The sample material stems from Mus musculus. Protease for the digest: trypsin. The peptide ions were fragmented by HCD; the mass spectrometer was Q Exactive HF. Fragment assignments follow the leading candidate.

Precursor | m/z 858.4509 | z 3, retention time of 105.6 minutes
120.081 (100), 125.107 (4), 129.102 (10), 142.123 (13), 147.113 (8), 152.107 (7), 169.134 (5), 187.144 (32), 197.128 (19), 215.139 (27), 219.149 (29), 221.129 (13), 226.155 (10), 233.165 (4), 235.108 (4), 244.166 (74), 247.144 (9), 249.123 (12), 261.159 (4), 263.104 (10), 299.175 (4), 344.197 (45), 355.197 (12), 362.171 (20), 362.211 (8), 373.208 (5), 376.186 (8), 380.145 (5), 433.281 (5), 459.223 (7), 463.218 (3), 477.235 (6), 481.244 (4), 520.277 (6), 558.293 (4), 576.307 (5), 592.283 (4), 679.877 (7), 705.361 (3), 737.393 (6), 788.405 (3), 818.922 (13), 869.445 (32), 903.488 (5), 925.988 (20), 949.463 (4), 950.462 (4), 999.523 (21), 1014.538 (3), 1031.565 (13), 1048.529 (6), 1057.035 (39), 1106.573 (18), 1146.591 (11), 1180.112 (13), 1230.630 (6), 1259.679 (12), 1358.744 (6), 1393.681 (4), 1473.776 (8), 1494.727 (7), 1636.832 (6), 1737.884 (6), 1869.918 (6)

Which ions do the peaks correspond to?
* 147.113 = y_1
* 244.166 = y_2
* 373.208 = y_3
* 520.277 = y_4
* 1031.565 = y_8
* 1146.591 = y_9
* 1259.679 = y_10
* 1358.744 = y_11
* 679.877 = y_11++
* 1473.776 = y_12
* 737.393 = y_12++
* 1636.832 = y_13
* 818.922 = y_13++
* 1737.884 = y_14
* 869.445 = y_14++
* 925.988 = y_15++
* 999.523 = y_16++
* 1057.035 = y_17++
* 1106.573 = y_18++
* 1180.112 = y_19++
* 1230.630 = y_20++
* 215.139 = b_2
* 362.211 = b_3
* 576.307 = b_5
* 129.102 = y_1-H2O
* 226.155 = y_2-H2O
* 355.197 = y_3-H2O
* 1014.538 = y_8-NH3
* 1048.529 = y_17-NH3++
* 197.128 = b_2-H2O
* 344.197 = b_3-H2O
* 558.293 = b_5-H2O
* 705.361 = b_6-H2O
* 187.144 = a_2
* 219.149 = internal FV-CO
* 221.129 = internal TF-CO
* 233.165 = internal FL-CO
* 235.108 = internal DF-CO
* 247.144 = internal FV
* 249.123 = internal TF
* 261.159 = internal FL
* 263.104 = internal DF
* 362.171 = internal FVD
* 376.186 = internal DFL
* 380.145 = internal TYD
* 463.218 = internal TFVD
* 477.235 = internal DFLT
* 120.081 = immonium F

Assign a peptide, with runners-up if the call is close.
LTFVDFLTYDVLDQNRIFEPK (prob. 99%)

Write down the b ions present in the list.
b2, b3 and b5.

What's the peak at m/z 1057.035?
That's y_17++ at m/z 1057.035, in other words the last 17 residues (DFLTYDVLDQNRIFEPK), charge 2+.